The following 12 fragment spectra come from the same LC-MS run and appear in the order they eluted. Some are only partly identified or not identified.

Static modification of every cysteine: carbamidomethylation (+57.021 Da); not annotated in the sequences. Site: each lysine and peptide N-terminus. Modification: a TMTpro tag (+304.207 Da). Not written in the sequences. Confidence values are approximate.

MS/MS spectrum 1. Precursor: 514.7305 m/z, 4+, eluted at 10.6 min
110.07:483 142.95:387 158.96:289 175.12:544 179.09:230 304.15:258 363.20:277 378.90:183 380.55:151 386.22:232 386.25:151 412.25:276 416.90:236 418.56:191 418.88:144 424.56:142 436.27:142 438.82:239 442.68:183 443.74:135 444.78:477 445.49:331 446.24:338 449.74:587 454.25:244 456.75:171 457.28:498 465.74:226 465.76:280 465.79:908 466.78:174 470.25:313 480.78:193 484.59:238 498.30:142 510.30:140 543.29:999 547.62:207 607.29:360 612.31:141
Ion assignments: 175.12 = y(1) +R; 363.20 = y(3) +ST; 607.29 = y(5) +PM[+15.9949]; 304.15 = y(5) 2+; 446.24 = y(4)-CH4SO; 543.29 = y(5)-CH4SO; 412.25 = b(4)-H3PO4 2+; 480.78 = b(5)-H3PO4 2+; 110.07 = imm. H
Potential peptides:
1. RRHS[+79.9663]HSHS[+79.9663]PM[+15.9949]STR (confidence 0.75)
2. RRHS[+79.9663]HS[+79.9663]HSPM[+15.9949]STR (confidence 0.15)

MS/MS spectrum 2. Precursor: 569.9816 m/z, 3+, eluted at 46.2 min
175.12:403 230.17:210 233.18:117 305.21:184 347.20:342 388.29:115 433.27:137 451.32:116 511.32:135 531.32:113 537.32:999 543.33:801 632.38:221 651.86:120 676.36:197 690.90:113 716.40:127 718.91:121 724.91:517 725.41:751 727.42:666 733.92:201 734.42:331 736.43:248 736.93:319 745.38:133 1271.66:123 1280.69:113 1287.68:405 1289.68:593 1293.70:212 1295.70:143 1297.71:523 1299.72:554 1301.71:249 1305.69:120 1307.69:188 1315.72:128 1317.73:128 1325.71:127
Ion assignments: 175.12 = y(1) +R; 347.20 = y(3) +AT; 676.36 = y(6) +SLE; 433.27 = b(1) +Q; 745.38 = y(7)-H3PO4; 511.32 = b(4)-H3PO4 2+; 632.38 = b(6)-H3PO4 2+; 537.32 = parent-H3PO4 3+; 305.21 = cleaved tag
Potential peptides:
1. QKS[+79.9663]SLEATR (confidence 0.95)
2. QKSS[+79.9663]LEATR (confidence 0.05)
Calculated mass: 1706.9213 Da

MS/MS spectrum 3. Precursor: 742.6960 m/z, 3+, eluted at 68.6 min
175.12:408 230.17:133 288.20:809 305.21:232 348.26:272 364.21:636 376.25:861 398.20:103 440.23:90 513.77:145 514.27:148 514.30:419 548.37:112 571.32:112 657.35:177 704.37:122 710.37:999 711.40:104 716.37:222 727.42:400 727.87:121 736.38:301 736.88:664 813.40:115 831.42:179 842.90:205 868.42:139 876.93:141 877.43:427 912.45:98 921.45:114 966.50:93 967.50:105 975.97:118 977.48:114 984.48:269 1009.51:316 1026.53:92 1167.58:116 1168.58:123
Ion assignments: 175.12 = y(1) +R; 288.20 = y(2) +L; 514.30 = y(4) +PE; 727.42 = y(6) +GR; 364.21 = y(6) 2+; 1026.53 = y(9) +PSD; 513.77 = y(9) 2+; 736.38 = y(14) 2+; 376.25 = b(1) +A; 912.45 = y(8)-NH3; 1009.51 = y(9)-NH3; 1167.58 = y(11)-NH3; 876.93 = y(17)-H3PO4 2+; 657.35 = b(4)-H3PO4; 831.42 = b(6)-H3PO4; 348.26 = a(1); 440.23 = int(GRPE); 305.21 = cleaved tag; 514.27 = y(9) 2+ isotope; 1168.58 = y(11)-NH3 isotope
Potential peptides:
1. APS[+79.9663]DSSLGTPSDGRPELR (confidence 0.85)
Calculated mass: 2225.0650 Da

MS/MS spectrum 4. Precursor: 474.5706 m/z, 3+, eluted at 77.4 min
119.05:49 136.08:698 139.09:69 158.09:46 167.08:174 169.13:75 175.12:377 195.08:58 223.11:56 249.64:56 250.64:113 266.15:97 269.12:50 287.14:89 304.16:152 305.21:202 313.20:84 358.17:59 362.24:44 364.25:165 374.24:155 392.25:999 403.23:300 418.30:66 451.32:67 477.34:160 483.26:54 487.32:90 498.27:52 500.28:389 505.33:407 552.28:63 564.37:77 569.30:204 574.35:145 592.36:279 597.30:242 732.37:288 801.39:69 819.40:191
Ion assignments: 175.12 = y(1) +R; 304.16 = y(2) +E; 403.23 = y(3) +V; 500.28 = y(4) +P; 250.64 = y(4) 2+; 392.25 = b(1) +S; 505.33 = b(2) +L; 592.36 = b(3) +S; 158.09 = y(1)-NH3; 287.14 = y(2)-NH3; 483.26 = y(4)-NH3; 569.30 = y(5)-H3PO4; 732.37 = y(6)-H3PO4; 819.40 = y(7)-H3PO4; 487.32 = b(2)-H2O; 574.35 = b(3)-H2O; 364.25 = a(1); 477.34 = a(2); 564.37 = a(3); 136.08 = imm. Y; 305.21 = cleaved tag
Potential peptides:
1. SLSYS[+79.9663]PVER (confidence 0.99)
Calculated mass: 1420.6924 Da

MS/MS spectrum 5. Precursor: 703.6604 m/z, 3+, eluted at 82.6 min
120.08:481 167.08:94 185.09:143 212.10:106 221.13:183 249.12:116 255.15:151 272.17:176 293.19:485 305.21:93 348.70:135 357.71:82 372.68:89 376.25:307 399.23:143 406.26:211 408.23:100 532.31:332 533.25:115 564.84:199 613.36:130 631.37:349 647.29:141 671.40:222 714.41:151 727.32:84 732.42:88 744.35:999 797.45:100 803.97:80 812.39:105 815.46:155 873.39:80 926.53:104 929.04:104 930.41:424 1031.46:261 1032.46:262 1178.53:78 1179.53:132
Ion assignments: 272.17 = y(2) +PR; 533.25 = y(4) +TC; 647.29 = y(5) +N; 744.35 = y(6) +P; 372.68 = y(6) 2+; 873.39 = y(7) +E; 930.41 = y(8) +G; 1031.46 = y(9) +T; 1178.53 = y(10) +F; 376.25 = b(1) +A; 255.15 = y(2)-NH3; 727.32 = y(6)-NH3; 532.31 = b(3)-H3PO4; 631.37 = b(4)-H3PO4; 732.42 = b(5)-H3PO4; 812.39 = b(5)-H2O; 212.10 = int(PN); 221.13 = int(TF-CO); 249.12 = int(TF); 120.08 = imm. F; 305.21 = cleaved tag; 1032.46 = y(9) isotope
Potential peptides:
1. ASS[+79.9663]VTTFTGEPNTCPR (confidence 0.60)
2. AS[+79.9663]SVTTFTGEPNTCPR (confidence 0.35)

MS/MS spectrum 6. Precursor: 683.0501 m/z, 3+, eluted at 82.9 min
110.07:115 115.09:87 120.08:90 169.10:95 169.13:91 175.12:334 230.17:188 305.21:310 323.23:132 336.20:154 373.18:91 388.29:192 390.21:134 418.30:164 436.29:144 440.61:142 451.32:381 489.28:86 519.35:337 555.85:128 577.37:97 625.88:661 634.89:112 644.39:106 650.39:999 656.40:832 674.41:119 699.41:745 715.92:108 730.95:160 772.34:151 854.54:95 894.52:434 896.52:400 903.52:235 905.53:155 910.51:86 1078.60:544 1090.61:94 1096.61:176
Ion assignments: 175.12 = y(1) +R; 390.21 = y(4) +SGA; 489.28 = y(5) +V; 699.41 = y(7) +PI; 418.30 = b(1) +L; 519.35 = b(2) +T; 436.29 = b(5) 2+ +PVR; 555.85 = b(8) 2+ +PAA; 373.18 = y(4)-NH3; 910.51 = y(10)-H3PO4; 1078.60 = y(12)-H3PO4; 715.92 = y(15)-H3PO4 2+; 854.54 = b(5)-NH3; 625.88 = b(10)-H3PO4 2+; 674.41 = b(11)-H3PO4 2+; 730.95 = b(12)-H3PO4 2+; 650.39 = parent-H3PO4 3+; 169.10 = int(PA); 305.21 = cleaved tag
Potential peptides:
1. LTPVRPAAAS[+79.9663]PIVSGAR (confidence 0.99)
Calculated mass: 2046.1312 Da

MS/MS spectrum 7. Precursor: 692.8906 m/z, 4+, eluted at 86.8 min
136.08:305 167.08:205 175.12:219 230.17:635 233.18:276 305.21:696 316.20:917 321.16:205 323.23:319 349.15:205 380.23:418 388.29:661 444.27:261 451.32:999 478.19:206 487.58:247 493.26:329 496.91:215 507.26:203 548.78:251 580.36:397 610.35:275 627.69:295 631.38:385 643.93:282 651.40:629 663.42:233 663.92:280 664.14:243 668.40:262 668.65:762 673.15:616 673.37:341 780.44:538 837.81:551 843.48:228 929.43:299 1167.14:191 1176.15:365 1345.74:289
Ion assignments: 451.32 = y(1) +K; 580.36 = y(2) +E; 651.40 = y(3) +A; 780.44 = y(4) +E; 663.42 = y(6) 2+ +LK; 507.26 = b(6) 2+; 631.38 = b(3)-H3PO4; 316.20 = b(3)-H3PO4 2+; 380.23 = b(4)-H3PO4 2+; 548.78 = b(7)-H2O 2+; 1345.74 = b(10)-H3PO4; 673.37 = b(10)-H3PO4 2+; 668.40 = parent-H3PO4 4+; 305.21 = cleaved tag; 663.92 = y(6) 2+ isotope; 668.65 = parent-H3PO4 4+ isotope
Potential peptides:
1. RST[+79.9663]QGVTLTDLKEAEK (confidence 0.80)
2. RS[+79.9663]TQGVTLTDLKEAEK (confidence 0.20)

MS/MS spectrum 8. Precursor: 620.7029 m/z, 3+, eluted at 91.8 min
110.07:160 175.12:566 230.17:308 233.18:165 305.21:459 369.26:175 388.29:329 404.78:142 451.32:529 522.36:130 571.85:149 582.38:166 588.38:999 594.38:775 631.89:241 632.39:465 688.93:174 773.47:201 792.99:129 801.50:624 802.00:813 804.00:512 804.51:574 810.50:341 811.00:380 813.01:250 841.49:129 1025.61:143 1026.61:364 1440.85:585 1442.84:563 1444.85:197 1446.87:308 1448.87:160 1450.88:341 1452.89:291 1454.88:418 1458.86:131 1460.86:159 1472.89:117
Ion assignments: 175.12 = y(1) +R; 369.26 = b(1) 2+ +K; 404.78 = b(2) 2+ +A; 841.49 = y(8)-H3PO4; 1025.61 = y(10)-H3PO4; 631.89 = b(7)-H3PO4 2+; 305.21 = cleaved tag
Potential peptides:
1. KAISS[+79.9663]ANLLVR (confidence 0.50)
2. KAIS[+79.9663]SANLLVR (confidence 0.40)

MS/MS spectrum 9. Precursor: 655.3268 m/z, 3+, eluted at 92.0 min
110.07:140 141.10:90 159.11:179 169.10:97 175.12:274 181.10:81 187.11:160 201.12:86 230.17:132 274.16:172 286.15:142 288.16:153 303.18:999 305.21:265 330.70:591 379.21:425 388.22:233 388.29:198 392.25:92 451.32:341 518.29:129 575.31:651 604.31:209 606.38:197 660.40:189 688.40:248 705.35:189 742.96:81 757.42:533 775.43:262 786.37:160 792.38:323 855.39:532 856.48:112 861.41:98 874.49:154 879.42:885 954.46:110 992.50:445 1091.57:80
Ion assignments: 175.12 = y(1) +R; 303.18 = y(2) +Q; 604.31 = y(5) +SVD; 705.35 = y(6) +T; 792.38 = y(7) +S; 879.42 = y(8) +S; 992.50 = y(9) +I; 1091.57 = y(10) +V; 392.25 = b(1) +S; 786.37 = b(5); 286.15 = y(2)-NH3; 861.41 = y(8)-H2O; 518.29 = b(3)-H3PO4; 575.31 = b(4)-H3PO4; 688.40 = b(5)-H3PO4; 775.43 = b(6)-H3PO4; 855.39 = b(6)-H2O; 874.49 = b(7)-H3PO4; 954.46 = b(7)-H2O; 159.11 = int(SV-CO); 169.10 = int(SV-H2O); 187.11 = int(SV); 201.12 = int(IS); 305.21 = cleaved tag
Potential peptides:
1. SGS[+79.9663]GISVISSTSVDQR (confidence 0.98)
Calculated mass: 1962.9584 Da

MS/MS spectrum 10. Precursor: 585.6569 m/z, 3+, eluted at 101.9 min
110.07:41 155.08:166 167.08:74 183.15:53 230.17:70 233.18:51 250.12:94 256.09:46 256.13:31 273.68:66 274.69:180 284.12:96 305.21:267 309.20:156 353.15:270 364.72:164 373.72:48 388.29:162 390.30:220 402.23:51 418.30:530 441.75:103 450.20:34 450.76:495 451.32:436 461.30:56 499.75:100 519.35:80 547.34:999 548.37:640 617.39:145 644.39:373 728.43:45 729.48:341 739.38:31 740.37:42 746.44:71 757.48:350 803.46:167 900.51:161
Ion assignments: 451.32 = y(1) +K; 548.37 = y(2) +P; 274.69 = y(2) 2+; 499.75 = y(6) 2+; 418.30 = b(1) +I; 547.34 = b(2) +E; 644.39 = b(3) +P; 757.48 = b(4) +I; 617.39 = y(3)-H3PO4; 309.20 = y(3)-H3PO4 2+; 746.44 = y(4)-H3PO4; 373.72 = y(4)-H3PO4 2+; 803.46 = y(5)-H3PO4; 402.23 = y(5)-H3PO4 2+; 900.51 = y(6)-H3PO4; 450.76 = y(6)-H3PO4 2+; 390.30 = a(1); 519.35 = a(2); 729.48 = a(4); 155.08 = int(PG); 284.12 = int(PGE); 305.21 = cleaved tag
Potential peptides:
1. IEPIPGES[+79.9663]PK (confidence 0.99)
Calculated mass: 1753.9512 Da

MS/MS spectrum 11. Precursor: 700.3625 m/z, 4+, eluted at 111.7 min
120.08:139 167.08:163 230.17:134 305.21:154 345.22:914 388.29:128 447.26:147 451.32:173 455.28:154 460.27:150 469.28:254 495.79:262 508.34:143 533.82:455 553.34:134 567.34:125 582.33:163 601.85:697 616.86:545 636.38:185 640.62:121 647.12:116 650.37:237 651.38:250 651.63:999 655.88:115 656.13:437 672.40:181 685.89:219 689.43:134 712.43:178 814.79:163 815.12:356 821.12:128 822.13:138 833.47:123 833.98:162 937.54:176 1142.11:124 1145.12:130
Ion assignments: 451.32 = y(1) +K; 508.34 = y(2) +G; 712.43 = y(4) +GF; 533.82 = y(7) 2+ +PTR; 689.43 = b(3) +RID; 345.22 = b(3) 2+; 937.54 = b(5) +FT; 469.28 = b(5) 2+; 567.34 = b(7) 2+ +PV; 616.86 = y(9)-H3PO4 2+; 672.40 = b(3)-NH3; 460.27 = b(5)-H2O 2+; 601.85 = b(8)-H3PO4 2+; 650.37 = b(9)-H3PO4 2+; 685.89 = b(10)-H3PO4 2+; 120.08 = imm. F; 305.21 = cleaved tag
Potential peptides:
1. RIDFTPVS[+79.9663]PAPS[+79.9663]PTRGFGK (confidence 0.95)
Calculated mass: 2797.4215 Da

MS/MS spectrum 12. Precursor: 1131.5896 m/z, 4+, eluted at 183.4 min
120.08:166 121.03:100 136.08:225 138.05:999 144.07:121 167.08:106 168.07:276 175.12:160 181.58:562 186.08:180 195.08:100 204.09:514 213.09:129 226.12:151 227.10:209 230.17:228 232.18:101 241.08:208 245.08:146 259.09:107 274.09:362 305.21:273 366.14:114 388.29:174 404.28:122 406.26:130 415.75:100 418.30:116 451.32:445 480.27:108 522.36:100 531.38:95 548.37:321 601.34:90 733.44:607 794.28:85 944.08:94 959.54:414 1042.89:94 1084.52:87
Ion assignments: 451.32 = y(1) +K; 548.37 = y(2) +P; 404.28 = b(1) +V; 733.44 = b(4) +TLD; 959.54 = b(6) +PE; 136.08 = imm. Y; 305.21 = cleaved tag
Potential peptides:
1. VTLDPELEEALAS[+79.9663]ASDTELYDLAAVLGVHNLLNNPK (confidence 0.20)
2. VTLDPELEEALASAS[+79.9663]DTELYDLAAVLGVHNLLNNPK (confidence 0.15)
3. VTLDPELEEALASASDTELY[+79.9663]DLAAVLGVHNLLNNPK (confidence 0.15)
4. VTLDPELEEALASASDT[+79.9663]ELYDLAAVLGVHNLLNNPK (confidence 0.10)

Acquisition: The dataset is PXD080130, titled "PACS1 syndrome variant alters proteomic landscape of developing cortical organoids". The sample is from Homo sapiens. The sample: material: cortical organoids. The proteins underwent trypsin digestion. Spectra from Orbitrap Fusion Lumos, fragmentation method HCD.